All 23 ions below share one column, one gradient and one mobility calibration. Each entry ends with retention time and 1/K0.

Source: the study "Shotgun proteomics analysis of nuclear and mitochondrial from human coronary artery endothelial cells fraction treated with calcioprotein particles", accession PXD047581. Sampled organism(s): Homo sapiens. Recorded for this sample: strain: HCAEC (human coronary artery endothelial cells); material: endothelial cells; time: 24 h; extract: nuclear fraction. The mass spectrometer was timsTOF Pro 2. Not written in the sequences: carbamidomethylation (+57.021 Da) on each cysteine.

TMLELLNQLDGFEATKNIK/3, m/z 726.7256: 47.5 min, 1/K0 0.986
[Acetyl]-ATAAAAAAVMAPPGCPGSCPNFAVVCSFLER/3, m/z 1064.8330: 52.5 min, 1/K0 1.141
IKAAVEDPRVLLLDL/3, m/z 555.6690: 46.7 min, 1/K0 0.803
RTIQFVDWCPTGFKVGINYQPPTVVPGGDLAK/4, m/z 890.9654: 45.8 min, 1/K0 1.089
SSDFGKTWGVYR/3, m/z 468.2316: 20.8 min, 1/K0 0.760
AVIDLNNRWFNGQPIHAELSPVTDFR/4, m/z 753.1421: 44.0 min, 1/K0 1.015
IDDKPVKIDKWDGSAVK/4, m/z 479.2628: 16.8 min, 1/K0 0.815
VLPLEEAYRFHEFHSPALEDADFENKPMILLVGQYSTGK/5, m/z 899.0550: 46.7 min, 1/K0 1.076
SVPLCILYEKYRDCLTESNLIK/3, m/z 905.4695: 44.0 min, 1/K0 1.053
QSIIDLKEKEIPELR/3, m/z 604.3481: 29.1 min, 1/K0 0.877
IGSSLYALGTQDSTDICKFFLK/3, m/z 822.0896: 46.6 min, 1/K0 1.031
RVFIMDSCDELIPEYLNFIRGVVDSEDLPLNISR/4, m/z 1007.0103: 53.7 min, 1/K0 0.953
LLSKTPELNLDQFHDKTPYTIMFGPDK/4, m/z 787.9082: 41.5 min, 1/K0 0.952
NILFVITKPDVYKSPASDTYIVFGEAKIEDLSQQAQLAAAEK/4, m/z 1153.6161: 49.2 min, 1/K0 1.244
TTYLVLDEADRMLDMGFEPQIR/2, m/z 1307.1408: 50.6 min, 1/K0 1.360
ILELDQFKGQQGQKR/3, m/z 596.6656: 17.5 min, 1/K0 0.879
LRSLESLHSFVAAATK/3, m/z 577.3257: 28.0 min, 1/K0 0.865
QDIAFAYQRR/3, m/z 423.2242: 14.8 min, 1/K0 0.756
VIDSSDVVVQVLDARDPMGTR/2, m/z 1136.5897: 41.7 min, 1/K0 1.348
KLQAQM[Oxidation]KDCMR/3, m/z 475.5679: 6.9 min, 1/K0 0.816
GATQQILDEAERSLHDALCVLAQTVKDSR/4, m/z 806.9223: 53.3 min, 1/K0 1.002
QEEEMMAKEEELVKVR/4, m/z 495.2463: 22.8 min, 1/K0 0.817
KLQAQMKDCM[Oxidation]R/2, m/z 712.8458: 7.1 min, 1/K0 0.966